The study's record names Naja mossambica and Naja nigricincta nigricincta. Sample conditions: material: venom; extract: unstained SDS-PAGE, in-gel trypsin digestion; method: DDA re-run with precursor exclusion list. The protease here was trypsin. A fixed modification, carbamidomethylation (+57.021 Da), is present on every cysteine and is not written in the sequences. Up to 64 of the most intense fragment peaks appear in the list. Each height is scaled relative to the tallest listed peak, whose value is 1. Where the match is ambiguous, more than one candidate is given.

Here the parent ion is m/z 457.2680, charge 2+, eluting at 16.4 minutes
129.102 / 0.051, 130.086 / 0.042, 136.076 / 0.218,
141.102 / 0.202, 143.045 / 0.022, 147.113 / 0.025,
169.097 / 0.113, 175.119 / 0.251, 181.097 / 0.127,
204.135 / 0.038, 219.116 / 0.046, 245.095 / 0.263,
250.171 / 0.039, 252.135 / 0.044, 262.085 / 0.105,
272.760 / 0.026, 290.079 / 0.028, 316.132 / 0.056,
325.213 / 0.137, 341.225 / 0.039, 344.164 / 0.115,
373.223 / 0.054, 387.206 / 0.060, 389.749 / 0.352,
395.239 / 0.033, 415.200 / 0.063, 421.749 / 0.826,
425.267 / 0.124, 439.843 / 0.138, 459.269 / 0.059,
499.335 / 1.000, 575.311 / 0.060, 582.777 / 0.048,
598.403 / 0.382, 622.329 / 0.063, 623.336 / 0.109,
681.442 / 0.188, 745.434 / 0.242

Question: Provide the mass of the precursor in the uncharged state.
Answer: 912.521 Da, where the mass equals 2 times (m/z − 1.00728).

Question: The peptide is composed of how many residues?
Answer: Its length is 8 residues.

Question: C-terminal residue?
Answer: Arginine [R].

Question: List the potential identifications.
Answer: APM(ox)VPVKR
Estimated probability: 99%
Close rivals: none in contention

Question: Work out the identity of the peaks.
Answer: 141.102 (a2) | 169.097 (b2) | 175.119 (y1) | 245.095 (internal-PM(ox)) | 250.171 (y4^2) | 252.135 (b3-CH4SO) | 316.132 (b3) | 341.225 (y6-CH4SO^2) | 344.164 (internal-PM(ox)V) | 373.223 (y6^2) | 387.206 (a4) | 389.749 (y7-CH4SO^2) | 415.200 (b4) | 421.749 (y7^2) | 425.267 (parent-CH4SO^2) | 499.335 (y4) | 598.403 (y5) | 681.442 (y6-CH4SO) | 745.434 (y6)

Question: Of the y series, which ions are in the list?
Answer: y1, y4, y5, y6 and y7.

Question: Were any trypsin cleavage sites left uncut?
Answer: Uncut after K7; total 1.

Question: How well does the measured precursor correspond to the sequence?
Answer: The calculated m/z equals 457.2680; accordingly, the error equals -0.1 ppm.

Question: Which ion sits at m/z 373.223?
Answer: The annotation at m/z 373.223 is y6^2, which stands for the last 6 residues (MVPVKR), charge 2+.